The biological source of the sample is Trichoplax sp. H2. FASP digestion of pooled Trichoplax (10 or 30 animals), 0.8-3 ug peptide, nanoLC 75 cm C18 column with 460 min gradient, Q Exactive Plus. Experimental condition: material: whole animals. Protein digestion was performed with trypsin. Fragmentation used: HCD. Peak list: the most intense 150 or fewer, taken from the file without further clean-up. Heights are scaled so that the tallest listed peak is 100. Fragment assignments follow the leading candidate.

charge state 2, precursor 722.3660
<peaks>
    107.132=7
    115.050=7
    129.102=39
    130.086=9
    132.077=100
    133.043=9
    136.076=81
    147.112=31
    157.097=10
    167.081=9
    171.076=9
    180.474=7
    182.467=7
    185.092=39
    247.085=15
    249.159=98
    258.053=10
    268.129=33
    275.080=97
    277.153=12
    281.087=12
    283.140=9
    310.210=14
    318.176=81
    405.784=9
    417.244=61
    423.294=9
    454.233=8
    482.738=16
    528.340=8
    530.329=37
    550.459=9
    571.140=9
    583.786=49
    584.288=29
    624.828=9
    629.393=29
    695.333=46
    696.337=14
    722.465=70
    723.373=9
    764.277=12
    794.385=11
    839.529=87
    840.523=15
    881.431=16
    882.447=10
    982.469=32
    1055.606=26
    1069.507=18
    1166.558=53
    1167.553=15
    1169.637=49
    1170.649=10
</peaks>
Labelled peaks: y1-18 (129.102) | y1-17 (130.086) | Imm-C(cam) (133.043) | y1 (147.112) | VG internal (157.097) | a2 (247.085) | b2-17 (258.053) | b2 (275.080) | PIV internal (310.210) | y3 (318.176) | y4 (417.244) | PIVI internal (423.294) | y5 (530.329) | y6 (629.393) | y8 (839.529) | y10 (1055.606) | b11-17 (1166.558) | b11-17 iso1 (1167.553) | y11 (1169.637) | y11 iso1 (1170.649)
Proposed peptide: NC(cam)NDTPIVIVGNK (very strong, 99%)
Elemental formula: C60H102N18O21S
Calculated monoisotopic mass: 1442.7188 Da
Error: -0.9 ppm
Observed mass: 1442.717 Da
Order not shown by the fragments: N1-C2, D4-T5, P6-I7, G11-N12